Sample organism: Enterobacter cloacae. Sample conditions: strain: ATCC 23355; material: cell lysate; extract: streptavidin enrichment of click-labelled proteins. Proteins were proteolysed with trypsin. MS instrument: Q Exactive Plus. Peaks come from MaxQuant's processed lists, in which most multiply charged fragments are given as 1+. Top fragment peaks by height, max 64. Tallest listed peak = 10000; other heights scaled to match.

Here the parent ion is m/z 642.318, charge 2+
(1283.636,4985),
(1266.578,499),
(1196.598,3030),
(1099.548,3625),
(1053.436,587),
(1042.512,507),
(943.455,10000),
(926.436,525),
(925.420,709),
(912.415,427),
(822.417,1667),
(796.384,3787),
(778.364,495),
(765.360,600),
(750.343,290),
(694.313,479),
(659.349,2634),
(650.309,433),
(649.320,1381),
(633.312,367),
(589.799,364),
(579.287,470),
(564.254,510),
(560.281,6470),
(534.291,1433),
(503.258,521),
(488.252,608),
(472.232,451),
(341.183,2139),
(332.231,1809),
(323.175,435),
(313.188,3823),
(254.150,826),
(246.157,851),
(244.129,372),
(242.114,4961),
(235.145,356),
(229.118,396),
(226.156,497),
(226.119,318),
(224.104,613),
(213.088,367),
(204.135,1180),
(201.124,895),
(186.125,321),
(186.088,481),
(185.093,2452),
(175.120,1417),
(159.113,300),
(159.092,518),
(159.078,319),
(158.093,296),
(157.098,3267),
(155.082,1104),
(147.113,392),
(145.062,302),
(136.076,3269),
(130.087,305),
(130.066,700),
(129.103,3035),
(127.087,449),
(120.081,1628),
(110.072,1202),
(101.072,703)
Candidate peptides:
- SPGVFFDSDKGK - 99%
Modified residues: none | Formula: C58H86N14O19 | Intensity explained: 67% | Bond coverage: 10 of 11 | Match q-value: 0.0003 | Neutral mass: 1282.621 Da | Residues the ladder does not order: S8-D9
Assignments:
120.08 → F immonium
127.09 → internal PG-CO
129.10 → y1-H2O
130.09 → y1-NH3
147.11 → y1
155.08 → internal PG
157.10 → a2
185.09 → b2
186.13 → y2-H2O
204.14 → y2
224.10 → b3-H2O
242.11 → b3
244.13 → internal DK
254.15 → internal PGV
313.19 → a4
323.18 → b4-H2O
332.23 → y3
341.18 → b4
472.23 → y8++
488.25 → b5
534.29 → y5
589.80 → y11-H2O++
633.31 → precursor-H2O++
649.32 → y6
750.34 → b7
796.38 → y7
926.44 → y8-NH3
943.46 → y8
1099.55 → y10
1196.60 → y11
1283.64 → precursor